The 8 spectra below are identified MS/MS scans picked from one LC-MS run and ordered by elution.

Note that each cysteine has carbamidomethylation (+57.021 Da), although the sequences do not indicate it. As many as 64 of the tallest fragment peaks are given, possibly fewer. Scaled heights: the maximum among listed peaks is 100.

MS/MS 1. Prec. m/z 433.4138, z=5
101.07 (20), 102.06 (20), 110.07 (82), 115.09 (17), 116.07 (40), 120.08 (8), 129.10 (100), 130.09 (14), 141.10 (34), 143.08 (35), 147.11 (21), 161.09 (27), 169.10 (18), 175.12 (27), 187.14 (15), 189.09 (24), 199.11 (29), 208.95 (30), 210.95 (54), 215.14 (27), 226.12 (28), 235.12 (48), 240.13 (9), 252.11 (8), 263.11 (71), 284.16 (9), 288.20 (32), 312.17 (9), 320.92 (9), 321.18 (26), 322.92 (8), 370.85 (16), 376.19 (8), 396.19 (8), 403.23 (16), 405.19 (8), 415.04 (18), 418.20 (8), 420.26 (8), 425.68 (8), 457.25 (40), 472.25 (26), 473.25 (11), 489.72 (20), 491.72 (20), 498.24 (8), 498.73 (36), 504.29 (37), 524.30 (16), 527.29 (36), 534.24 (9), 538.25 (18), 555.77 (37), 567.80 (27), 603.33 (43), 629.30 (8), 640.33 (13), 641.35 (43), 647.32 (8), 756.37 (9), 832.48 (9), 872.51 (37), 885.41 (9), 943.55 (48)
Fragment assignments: [(101.07, "imm. Q"), (102.06, "imm. E"), (110.07, "imm. H"), (129.10, "y1-H2O"), (130.09, "y1-NH3"), (147.11, "y1"), (161.09, "a2"), (189.09, "b2"), (284.16, "b3-H2O"), (312.17, "y5-H2O++"), (321.18, "y5++"), (370.85, "y9+++"), (418.20, "b8-H2O++"), (498.24, "y8-H2O++"), (498.73, "y8-NH3++"), (504.29, "y4"), (555.77, "y9++"), (641.35, "y5"), (647.32, "b6-H2O"), (756.37, "y6"), (885.41, "y7")]
Best hit: STLEPHSTLSPQEDHSNRK (90%)
Elemental formula: C89H143N29O34
Residues the ladder does not order: S1-T2, L3-S10, P11-Q12, S16-R18

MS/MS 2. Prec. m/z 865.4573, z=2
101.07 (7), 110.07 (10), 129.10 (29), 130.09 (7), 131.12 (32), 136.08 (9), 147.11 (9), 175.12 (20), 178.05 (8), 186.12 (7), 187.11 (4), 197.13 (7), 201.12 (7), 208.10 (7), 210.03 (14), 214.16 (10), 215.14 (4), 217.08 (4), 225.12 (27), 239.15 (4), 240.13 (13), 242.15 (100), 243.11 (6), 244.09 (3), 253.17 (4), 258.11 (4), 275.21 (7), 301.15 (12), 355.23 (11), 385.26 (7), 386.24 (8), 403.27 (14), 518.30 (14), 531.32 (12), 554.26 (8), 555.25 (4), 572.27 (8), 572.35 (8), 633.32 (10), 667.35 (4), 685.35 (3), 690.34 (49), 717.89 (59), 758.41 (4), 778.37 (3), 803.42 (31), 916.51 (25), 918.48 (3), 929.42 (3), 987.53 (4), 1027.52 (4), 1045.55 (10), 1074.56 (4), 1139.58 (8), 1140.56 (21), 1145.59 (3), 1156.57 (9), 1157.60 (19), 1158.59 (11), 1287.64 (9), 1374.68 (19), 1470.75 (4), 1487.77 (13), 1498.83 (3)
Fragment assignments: [(101.07, "imm. Q"), (129.10, "y1-H2O"), (130.09, "y1-NH3"), (147.11, "y1"), (201.12, "internal LS"), (214.16, "a2"), (225.12, "b2-NH3"), (242.15, "b2"), (243.11, "internal NQ"), (244.09, "internal DQ"), (258.11, "internal QE"), (275.21, "y2"), (355.23, "b3"), (385.26, "y3-H2O"), (386.24, "y3-NH3"), (403.27, "y3"), (518.30, "y4"), (633.32, "y5"), (667.35, "b6-NH3"), (690.34, "y6"), (803.42, "y7"), (916.51, "y8"), (1045.55, "y9"), (1156.57, "y10-NH3"), (1287.64, "y11"), (1374.68, "y12"), (1470.75, "y13-NH3"), (1487.77, "y13")]
Best hit: IQLSNQELLGDDQKK at M+1 (90%)
Elemental formula: C73H125N21O27
Residues the ladder does not order: I1-Q2, N5-Q6

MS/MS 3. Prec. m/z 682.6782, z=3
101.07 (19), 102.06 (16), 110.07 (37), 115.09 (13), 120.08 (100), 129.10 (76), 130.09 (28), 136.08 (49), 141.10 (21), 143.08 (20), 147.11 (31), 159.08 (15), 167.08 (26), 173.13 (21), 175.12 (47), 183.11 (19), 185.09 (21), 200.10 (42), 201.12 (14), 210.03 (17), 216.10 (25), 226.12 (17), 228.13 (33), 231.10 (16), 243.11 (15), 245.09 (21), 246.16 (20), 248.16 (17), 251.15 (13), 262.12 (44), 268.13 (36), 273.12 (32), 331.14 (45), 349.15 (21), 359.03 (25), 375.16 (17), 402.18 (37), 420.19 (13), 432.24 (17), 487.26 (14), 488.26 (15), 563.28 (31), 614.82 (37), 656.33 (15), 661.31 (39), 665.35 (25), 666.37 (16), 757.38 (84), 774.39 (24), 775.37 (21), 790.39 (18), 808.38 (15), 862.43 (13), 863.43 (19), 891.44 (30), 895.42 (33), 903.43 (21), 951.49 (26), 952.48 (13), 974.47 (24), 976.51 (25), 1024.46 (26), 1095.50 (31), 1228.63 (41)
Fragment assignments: [(120.08, "imm. F"), (129.10, "y1-H2O"), (130.09, "y1-NH3"), (147.11, "y1"), (245.09, "b2-NH3"), (262.12, "b2"), (273.12, "internal NSA"), (331.14, "b3-H2O"), (349.15, "b3"), (402.18, "b4-H2O"), (420.19, "b4"), (563.28, "y6"), (614.82, "y12++"), (656.33, "y13-H2O++"), (665.35, "y13++"), (757.38, "y15++"), (1228.63, "y12")]
Best hit: FNSAIPSTPSIRPN[Deamidated]GTSGNK (90%)
Elemental formula: C87H140N26O31
Residues the ladder does not order: F1-N2, P6-S7, P9-N14, G15-N19

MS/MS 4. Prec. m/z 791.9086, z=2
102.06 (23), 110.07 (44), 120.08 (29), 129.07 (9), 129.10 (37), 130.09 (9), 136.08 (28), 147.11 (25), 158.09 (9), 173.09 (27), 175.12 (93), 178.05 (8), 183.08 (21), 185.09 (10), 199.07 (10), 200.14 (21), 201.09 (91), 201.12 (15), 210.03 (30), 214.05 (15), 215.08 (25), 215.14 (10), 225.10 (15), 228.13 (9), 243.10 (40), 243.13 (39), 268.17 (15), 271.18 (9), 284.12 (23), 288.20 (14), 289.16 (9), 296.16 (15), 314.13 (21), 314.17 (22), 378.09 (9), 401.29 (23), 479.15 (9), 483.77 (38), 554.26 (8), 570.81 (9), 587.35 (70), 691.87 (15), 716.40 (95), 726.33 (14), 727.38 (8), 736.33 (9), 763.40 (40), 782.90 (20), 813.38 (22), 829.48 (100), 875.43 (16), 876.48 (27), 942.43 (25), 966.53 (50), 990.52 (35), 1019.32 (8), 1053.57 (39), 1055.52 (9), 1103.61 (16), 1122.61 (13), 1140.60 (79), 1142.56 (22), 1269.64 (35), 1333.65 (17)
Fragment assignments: [(102.06, "a1"), (110.07, "imm. H"), (158.09, "y1-NH3"), (173.09, "a2"), (175.12, "y1"), (183.08, "b2-H2O"), (201.09, "b2"), (215.14, "internal LE-CO"), (225.10, "internal SH"), (243.13, "internal LE"), (271.18, "y2-NH3"), (288.20, "y2"), (296.16, "b3-H2O"), (314.17, "b3"), (401.29, "y3"), (483.77, "y8++"), (570.81, "y10++"), (587.35, "y5"), (691.87, "y12++"), (716.40, "y6"), (727.38, "y13++"), (736.33, "b7-H2O"), (782.90, "p-H2O++"), (829.48, "y7"), (966.53, "y8"), (1053.57, "y9"), (1140.60, "y10"), (1269.64, "y11")]
Best hit: EALESSHLEGELLR (99%)
Elemental formula: C67H111N19O25
Residues the ladder does not order: G10-E11
Probably mixed in: TM[Oxidation]DDLNLSTSEALR, 2+, precursor 791.37. Ions: b4 479.15, y7 763.40, y8 876.48, y9 990.52, y10 1103.61, y12 1333.65

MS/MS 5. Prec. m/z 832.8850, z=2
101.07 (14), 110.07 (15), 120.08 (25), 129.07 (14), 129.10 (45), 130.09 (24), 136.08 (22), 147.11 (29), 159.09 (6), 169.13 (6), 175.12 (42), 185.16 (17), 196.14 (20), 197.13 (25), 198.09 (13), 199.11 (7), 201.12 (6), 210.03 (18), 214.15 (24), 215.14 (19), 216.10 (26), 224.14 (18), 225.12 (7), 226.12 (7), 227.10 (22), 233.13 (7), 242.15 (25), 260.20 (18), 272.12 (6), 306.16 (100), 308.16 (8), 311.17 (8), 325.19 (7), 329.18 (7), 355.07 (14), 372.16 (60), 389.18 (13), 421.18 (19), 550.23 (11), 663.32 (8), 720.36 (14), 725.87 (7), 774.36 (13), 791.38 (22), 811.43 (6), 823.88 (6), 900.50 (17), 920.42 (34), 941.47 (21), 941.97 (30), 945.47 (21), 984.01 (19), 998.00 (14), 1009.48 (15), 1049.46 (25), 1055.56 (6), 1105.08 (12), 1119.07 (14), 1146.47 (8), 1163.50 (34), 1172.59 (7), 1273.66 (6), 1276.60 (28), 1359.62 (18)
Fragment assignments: [(101.07, "a1"), (175.12, "y1"), (214.15, "a2"), (224.14, "b2-H2O"), (225.12, "b2-NH3"), (242.15, "b2"), (306.16, "y2"), (325.19, "b3-CH4SO"), (372.16, "b3-NH3"), (389.18, "b3"), (421.18, "y3"), (550.23, "y4"), (663.32, "y5"), (774.36, "y6-NH3"), (791.38, "y6"), (823.88, "p-H2O++"), (920.42, "y7"), (1049.46, "y8"), (1146.47, "y9-NH3"), (1163.50, "y9"), (1276.60, "y10"), (1359.62, "b11")]
Best hit: QLM[Oxidation]LNEEQLEDMR (99%)
Elemental formula: C67H113N19O26S2
Residues the ladder does not order: Q1-L2

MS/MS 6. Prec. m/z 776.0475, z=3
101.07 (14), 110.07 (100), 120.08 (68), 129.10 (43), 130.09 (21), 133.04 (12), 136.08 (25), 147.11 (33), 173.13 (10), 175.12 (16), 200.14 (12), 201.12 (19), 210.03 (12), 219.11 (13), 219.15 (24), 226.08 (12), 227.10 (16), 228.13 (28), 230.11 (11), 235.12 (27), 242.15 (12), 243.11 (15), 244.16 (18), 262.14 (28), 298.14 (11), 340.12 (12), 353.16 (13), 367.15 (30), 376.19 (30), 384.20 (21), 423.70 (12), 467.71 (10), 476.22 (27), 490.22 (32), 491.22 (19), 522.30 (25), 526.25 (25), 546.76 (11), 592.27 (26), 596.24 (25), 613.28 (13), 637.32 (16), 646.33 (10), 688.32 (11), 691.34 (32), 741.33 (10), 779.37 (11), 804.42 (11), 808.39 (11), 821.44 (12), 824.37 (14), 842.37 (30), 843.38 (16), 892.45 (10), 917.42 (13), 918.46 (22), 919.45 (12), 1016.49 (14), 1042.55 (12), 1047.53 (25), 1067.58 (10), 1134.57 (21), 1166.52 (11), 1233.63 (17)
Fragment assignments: [(101.07, "imm. Q"), (110.07, "imm. H"), (120.08, "imm. F"), (129.10, "y1-H2O"), (130.09, "y1-NH3"), (147.11, "y1"), (219.15, "a2"), (227.10, "internal PE"), (243.11, "internal NQ"), (262.14, "y2"), (298.14, "internal PEA"), (384.20, "b3"), (490.22, "b8++"), (522.30, "y4"), (526.25, "internal PEALD"), (546.76, "b9++"), (637.32, "y5"), (779.37, "b14-H2O++"), (804.42, "y7-NH3"), (821.44, "y7"), (824.37, "b7-H2O"), (842.37, "b7"), (919.45, "y16-NH3++"), (1047.53, "y9"), (1134.57, "y10"), (1233.63, "y11")]
Best hit: FVHSENQHLVSPEALDFLDK at M+1 (90%)
Elemental formula: C105H157N27O33
Residues the ladder does not order: F1-H3, S4-Q7, P12-E13, A14-L15, F17-L18

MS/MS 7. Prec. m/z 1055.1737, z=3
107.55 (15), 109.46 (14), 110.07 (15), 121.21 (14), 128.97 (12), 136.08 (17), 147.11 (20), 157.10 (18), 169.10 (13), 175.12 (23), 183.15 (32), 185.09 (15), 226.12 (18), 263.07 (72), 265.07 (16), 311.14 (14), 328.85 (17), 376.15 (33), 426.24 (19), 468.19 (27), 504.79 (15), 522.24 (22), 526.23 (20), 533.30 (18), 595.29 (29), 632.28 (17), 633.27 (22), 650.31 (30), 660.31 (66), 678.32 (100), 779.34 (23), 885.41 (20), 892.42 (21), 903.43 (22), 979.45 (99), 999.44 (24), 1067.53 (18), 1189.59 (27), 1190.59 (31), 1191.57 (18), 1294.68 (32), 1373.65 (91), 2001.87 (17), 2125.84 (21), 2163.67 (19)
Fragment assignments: [(110.07, "imm. H"), (147.11, "y1"), (157.10, "internal SP-CO"), (185.09, "internal SP"), (226.12, "internal PQ"), (468.19, "b4"), (522.24, "y4"), (526.23, "internal PQGQD"), (595.29, "y10++"), (632.28, "y5-H2O"), (633.27, "y5-NH3"), (660.31, "b6-H2O"), (678.32, "b6"), (779.34, "y6"), (885.41, "b8-H2O"), (892.42, "y7"), (903.43, "b8"), (979.45, "y8"), (1189.59, "y10"), (1190.59, "y10 M+1"), (1373.65, "y12")]
Best hit: ENHSPLPQGQDSIASDLPSPISLEQCQSK at M+1 (90%)
Elemental formula: C132H212N38O50S
Residues the ladder does not order: E1-S4, P5-L6, P7-Q8, G9-L17, P18-S19, P20-I21, E24-Q25, C26-S28

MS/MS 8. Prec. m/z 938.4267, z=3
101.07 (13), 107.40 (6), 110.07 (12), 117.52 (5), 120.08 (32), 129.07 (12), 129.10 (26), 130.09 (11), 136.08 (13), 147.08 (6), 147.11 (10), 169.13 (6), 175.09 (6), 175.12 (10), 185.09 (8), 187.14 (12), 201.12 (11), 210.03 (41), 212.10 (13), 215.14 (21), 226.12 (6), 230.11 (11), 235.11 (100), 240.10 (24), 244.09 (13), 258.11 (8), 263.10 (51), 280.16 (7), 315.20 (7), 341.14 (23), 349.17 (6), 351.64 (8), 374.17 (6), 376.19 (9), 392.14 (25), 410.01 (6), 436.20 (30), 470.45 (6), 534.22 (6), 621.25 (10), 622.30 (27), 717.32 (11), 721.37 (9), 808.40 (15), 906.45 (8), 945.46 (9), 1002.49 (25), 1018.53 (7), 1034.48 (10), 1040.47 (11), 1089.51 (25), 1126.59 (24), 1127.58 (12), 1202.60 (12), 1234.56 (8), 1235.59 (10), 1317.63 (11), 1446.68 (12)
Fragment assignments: [(101.07, "imm. Q"), (110.07, "imm. H"), (120.08, "imm. F"), (129.10, "y1-H2O"), (130.09, "y1-NH3"), (147.11, "y1"), (187.14, "internal TL-CO"), (201.12, "internal LS"), (212.10, "internal QT-H2O"), (215.14, "internal TL"), (230.11, "internal QT"), (235.11, "a2"), (240.10, "internal EQ-H2O"), (258.11, "internal EQ"), (263.10, "b2"), (349.17, "y3"), (392.14, "b3"), (436.20, "y4"), (621.25, "b5"), (622.30, "y6"), (721.37, "y7"), (808.40, "y8"), (945.46, "y9"), (1002.49, "y10"), (1089.51, "y11"), (1202.60, "y12"), (1317.63, "y13"), (1446.68, "y14")]
Best hit: DFEQTLDTDSTLEDLSGHSVSVSSDK at M+1 (90%)
Elemental formula: C116H182N30O51
Residues the ladder does not order: D1-F2, Q4-T5, L6-L12, S21-V22, S24-D25

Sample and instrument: The sample originates from Homo sapiens. The study identifies the protein content of purified human centrosomes. Two independently prepared centrosome fractions were analysed by nanoLC-MS/MS and their protein contents compared. Enzyme used for proteolysis: trypsin. How were the ions fragmented? By HCD.